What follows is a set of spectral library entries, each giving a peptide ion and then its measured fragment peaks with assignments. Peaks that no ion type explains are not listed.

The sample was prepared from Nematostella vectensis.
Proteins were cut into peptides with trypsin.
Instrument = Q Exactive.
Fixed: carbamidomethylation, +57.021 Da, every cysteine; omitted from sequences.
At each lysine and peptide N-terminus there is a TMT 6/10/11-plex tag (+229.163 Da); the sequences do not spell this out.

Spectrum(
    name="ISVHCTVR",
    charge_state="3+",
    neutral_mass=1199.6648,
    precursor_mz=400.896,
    peak_list=[
    (858.422,2,"y(7)+"),
    (672.322,12,"y(5)+"),
    (666.412,4,"b(4)+"),
    (535.264,24,"y(4)+"),
    (529.353,16,"b(3)+"),
    (518.236,3,"y(4)-NH3+"),
    (511.343,5,"b(3)-H2O+"),
    (501.358,9,"a(3)+"),
    (430.285,27,"b(2)+"),
    (412.274,6,"b(2)-H2O+"),
    (375.234,8,"y(3)+"),
    (343.253,13,"b(1)+"),
    (315.258,4,"a(1)+"),
    (298.096,2,"int HC"),
    (274.186,2,"y(2)+"),
    (262.085,2,"int CT"),
    (244.074,2,"int CT-H2O"),
    (230.169,14,"cleaved tag"),
    (201.123,1,"int TV"),
    (175.118,21,"y(1)+"),
    (173.128,2,"int TV-CO"),
    (158.092,5,"y(1)-NH3+"),
    (133.043,3,"imm C(cam)"),
    (112.087,3,"imm R-NH3"),
    (110.071,100,"imm H")
]
)
Estimated confidence: 99%

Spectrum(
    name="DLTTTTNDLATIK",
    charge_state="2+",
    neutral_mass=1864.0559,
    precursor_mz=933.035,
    peak_list=[
    (1520.865,9,"y(12)+"),
    (1489.789,7,"b(12)+"),
    (1471.777,8,"b(12)-H2O+"),
    (1407.787,16,"y(11)+"),
    (1376.707,15,"b(11)+"),
    (1358.694,14,"b(11)-H2O+"),
    (1306.737,18,"y(10)+"),
    (1275.659,24,"b(10)+"),
    (1205.695,16,"y(9)+"),
    (1204.623,25,"b(9)+"),
    (1104.642,16,"y(8)+"),
    (1091.539,78,"b(8)+"),
    (1073.528,6,"b(8)-H2O+"),
    (1003.595,14,"y(7)+"),
    (976.513,10,"b(7)+"),
    (889.554,12,"y(6)+"),
    (862.470,11,"b(6)+"),
    (844.458,7,"b(6)-H2O+"),
    (834.473,4,"a(6)+"),
    (774.526,49,"y(5)+"),
    (761.422,21,"b(5)+"),
    (743.412,11,"b(5)-H2O+"),
    (733.429,5,"a(5)+"),
    (661.442,31,"y(4)+"),
    (660.375,23,"b(4)+"),
    (642.364,9,"b(4)-H2O+"),
    (632.380,6,"a(4)+"),
    (590.405,46,"y(3)+"),
    (559.327,40,"b(3)+"),
    (541.317,6,"b(3)-H2O+"),
    (531.333,9,"a(3)+"),
    (489.359,36,"y(2)+"),
    (458.280,43,"b(2)+"),
    (430.285,24,"a(2)+"),
    (376.275,100,"y(1)+"),
    (345.196,83,"b(1)+"),
    (230.169,96,"cleaved tag")
]
)
Estimated confidence: 99%

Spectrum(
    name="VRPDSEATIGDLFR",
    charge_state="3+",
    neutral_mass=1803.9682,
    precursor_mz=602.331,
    peak_list=[
    (1483.792,8,"b(12)+"),
    (1370.706,100,"b(11)+"),
    (1320.635,6,"y(12)+"),
    (1255.678,7,"b(10)+"),
    (1198.657,6,"b(9)+"),
    (1108.558,20,"y(10)+"),
    (1085.575,30,"b(8)+"),
    (1067.565,17,"b(8)-H2O+"),
    (1057.580,12,"a(8)+"),
    (1021.528,5,"y(9)+"),
    (984.527,18,"b(7)+"),
    (956.534,8,"a(7)+"),
    (913.491,25,"b(6)+"),
    (896.464,11,"b(6)-NH3+"),
    (892.486,14,"y(8)+"),
    (885.496,17,"a(6)+"),
    (821.450,16,"y(7)+"),
    (767.422,7,"b(5)-NH3+"),
    (720.401,16,"y(6)+"),
    (697.417,100,"b(4)+"),
    (680.390,11,"b(4)-NH3+"),
    (676.851,5,"b(11)-H2O++"),
    (607.318,37,"y(5)+"),
    (550.296,4,"y(4)+"),
    (468.311,12,"b(2)-NH3+"),
    (435.270,60,"y(3)+"),
    (392.728,4,"b(5)++"),
    (329.238,5,"b(1)+"),
    (322.186,4,"y(2)+"),
    (305.159,13,"y(2)-NH3+"),
    (286.139,9,"int IGD"),
    (243.173,9,"b(2)++"),
    (230.169,17,"cleaved tag"),
    (213.086,4,"int PD"),
    (175.118,54,"y(1)+"),
    (158.092,13,"y(1)-NH3+"),
    (120.081,41,"imm F"),
    (112.087,8,"imm R-NH3"),
    (102.055,13,"imm E")
]
)
Estimated confidence: 99%

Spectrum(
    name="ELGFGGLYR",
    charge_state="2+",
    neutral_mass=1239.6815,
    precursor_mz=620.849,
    peak_list=[
    (903.511,47,"b(7)+"),
    (882.480,52,"y(8)+"),
    (875.515,27,"a(7)+"),
    (865.454,4,"y(8)-NH3+"),
    (790.427,89,"b(6)+"),
    (769.396,28,"y(7)+"),
    (762.431,6,"a(6)+"),
    (752.369,4,"y(7)-NH3+"),
    (733.406,15,"b(5)+"),
    (712.375,6,"y(6)+"),
    (676.385,13,"b(4)+"),
    (648.390,10,"a(4)+"),
    (611.841,10,"precursor-H2O++"),
    (565.307,9,"y(5)+"),
    (548.280,4,"y(5)-NH3+"),
    (529.317,25,"b(3)+"),
    (508.287,3,"y(4)+"),
    (491.261,3,"y(4)-NH3+"),
    (472.295,18,"b(2)+"),
    (444.300,8,"a(2)+"),
    (434.239,3,"y(3)-NH3+"),
    (359.212,53,"b(1)+"),
    (331.217,25,"a(1)+"),
    (321.155,33,"y(2)-NH3+"),
    (262.118,3,"int GFG"),
    (230.169,55,"cleaved tag"),
    (228.133,5,"int GGL"),
    (175.118,100,"y(1)+"),
    (158.092,25,"y(1)-NH3+"),
    (157.108,4,"y(1)-H2O+"),
    (136.075,75,"imm Y"),
    (120.081,16,"imm F"),
    (112.087,15,"imm R-NH3"),
    (102.055,5,"imm E")
]
)
Estimated confidence: 99%